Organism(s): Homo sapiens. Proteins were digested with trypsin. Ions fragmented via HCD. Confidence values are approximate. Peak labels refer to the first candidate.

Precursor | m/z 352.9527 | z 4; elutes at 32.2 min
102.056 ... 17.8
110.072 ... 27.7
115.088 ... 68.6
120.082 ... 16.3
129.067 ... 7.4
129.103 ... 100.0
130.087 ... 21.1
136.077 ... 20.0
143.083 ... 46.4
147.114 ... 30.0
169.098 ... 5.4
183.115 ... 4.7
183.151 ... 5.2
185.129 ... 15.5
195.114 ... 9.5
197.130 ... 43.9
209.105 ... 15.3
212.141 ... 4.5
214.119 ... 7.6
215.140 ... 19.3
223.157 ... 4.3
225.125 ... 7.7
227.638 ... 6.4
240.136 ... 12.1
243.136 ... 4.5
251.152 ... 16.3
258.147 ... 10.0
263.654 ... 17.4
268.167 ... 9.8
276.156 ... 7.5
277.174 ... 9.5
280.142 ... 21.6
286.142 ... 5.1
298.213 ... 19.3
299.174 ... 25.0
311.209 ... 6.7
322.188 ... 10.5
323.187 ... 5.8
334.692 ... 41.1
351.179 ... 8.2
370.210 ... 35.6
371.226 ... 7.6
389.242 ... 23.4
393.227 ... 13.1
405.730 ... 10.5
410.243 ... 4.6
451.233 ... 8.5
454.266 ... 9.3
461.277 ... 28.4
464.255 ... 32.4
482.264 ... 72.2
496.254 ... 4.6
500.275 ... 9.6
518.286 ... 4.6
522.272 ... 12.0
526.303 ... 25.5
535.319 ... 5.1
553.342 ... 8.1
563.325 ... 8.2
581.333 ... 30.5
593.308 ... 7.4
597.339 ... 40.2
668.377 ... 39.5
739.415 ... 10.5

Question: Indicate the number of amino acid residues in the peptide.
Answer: Residues: 13.

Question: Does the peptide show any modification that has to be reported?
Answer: No.

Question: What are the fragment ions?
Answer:
ion	m/z
y1 +K	147.114
y2 +E	276.156
y3 +L	389.242
y4 +H	526.303
y4 2+	263.654
y5 +A	597.339
y5 2+	299.174
y6 +A	668.377
y6 2+	334.692
y7 +A	739.415
y7 2+	370.210
y8 2+ +A	405.730
b2 +EI	243.136
b4 +KE	500.275
y1-H2O	129.103
y1-NH3	130.087
y2-H2O	258.147
b2-H2O	225.125
b4-H2O	482.264
b5-H2O	581.333
a1	102.056
a2	215.140
internal AA-CO	115.088
internal AA	143.083
internal AH	209.105
internal AAA	214.119
internal HL-CO	223.157
internal HL	251.152
internal AAH	280.142
internal AHL	322.188
internal AAAH	351.179
internal AAHL	393.227
internal AHLE	451.233
imm(H)	110.072

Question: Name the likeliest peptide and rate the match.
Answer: EIKEVAAAAHLEK - 99%

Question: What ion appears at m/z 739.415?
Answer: m/z 739.415 is due to y7, that is, the last 7 residues (AAAHLEK), charge 1+.